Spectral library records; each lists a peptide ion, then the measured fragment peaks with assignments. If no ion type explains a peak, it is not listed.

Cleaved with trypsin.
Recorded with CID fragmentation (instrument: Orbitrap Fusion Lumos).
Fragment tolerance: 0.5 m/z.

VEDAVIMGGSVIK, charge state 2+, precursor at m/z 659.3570
229.14	658 <b2>,
260.08	467 <y2>,
343.98	664 <b3>,
359.17	742 <y3>,
387.15	457 <a4>,
415.20	1214 <b4>,
446.21	1416 <y4>,
486.07	806 <a5 or y5-NH3>,
496.17	500 <b5-H2O>,
503.20	1846 <y5>,
514.10	5283 <b5>,
560.22	6474 <y6>,
627.05	3259 <b6>,
650.21	1997 <parent-H2O²⁺>,
691.09	5419 <y7>,
692.07	391 <y7 iso1>,
758.09	4011 <b7>,
804.15	9999 <y8>,
815.21	1456 <b8>,
872.22	1391 <b9>,
903.27	2151 <y9>,
959.17	788 <b10>,
974.46	580 <y10>,
1040.26	854 <b11-H2O>,
1058.44	332 <b11>,
1089.44	2959 <y11>,
1171.52	3047 <b12>
Reliability: 99%